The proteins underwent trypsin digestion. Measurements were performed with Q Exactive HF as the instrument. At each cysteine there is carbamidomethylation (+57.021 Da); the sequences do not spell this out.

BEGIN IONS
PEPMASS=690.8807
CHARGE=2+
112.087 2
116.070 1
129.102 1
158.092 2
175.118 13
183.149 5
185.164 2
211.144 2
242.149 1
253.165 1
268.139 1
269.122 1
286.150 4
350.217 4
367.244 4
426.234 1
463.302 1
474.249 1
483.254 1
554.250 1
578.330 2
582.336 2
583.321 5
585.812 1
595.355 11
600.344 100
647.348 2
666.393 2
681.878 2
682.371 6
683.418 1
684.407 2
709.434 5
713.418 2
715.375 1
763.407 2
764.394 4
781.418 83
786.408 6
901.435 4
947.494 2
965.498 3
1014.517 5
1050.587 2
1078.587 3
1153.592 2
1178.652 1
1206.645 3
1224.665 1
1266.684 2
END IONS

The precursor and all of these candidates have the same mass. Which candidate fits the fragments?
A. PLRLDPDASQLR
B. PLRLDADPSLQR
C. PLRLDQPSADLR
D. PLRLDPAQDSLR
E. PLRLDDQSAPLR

Candidate B, PLRLDADPSLQR.

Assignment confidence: strong, 90%
Assigned peaks: y1 +R at 175.118, y5 at 600.344, y6 +D at 715.375, y7 +A at 786.408, y8 +D at 901.435, y9 +L at 1014.517, y10++ +R at 585.812, b2 +PL at 211.144, b3 +R at 367.244, b5 +LD at 595.355, b6 +A at 666.393, b7 +D at 781.418, b9 +PS at 965.498, b9++ at 483.254, b10 +L at 1078.587, b11 +Q at 1206.645, y1-NH3 at 158.092, y2-NH3 at 286.150, y5-H2O at 582.336, y5-NH3 at 583.321, y10-NH3 at 1153.592, y11-NH3 at 1266.684, b3-NH3 at 350.217, b4-NH3 at 463.302, b5-NH3 at 578.330, b7-H2O at 763.407, b7-NH3 at 764.394, b9-H2O at 947.494, b9-H2O++ at 474.249, a2 at 183.149, a10 at 1050.587, a11 at 1178.652, prec-H2O++ at 681.878, prec-NH3++ at 682.371, int LQ at 242.149, int PSLQ at 426.234, immonium R-NH3 at 112.087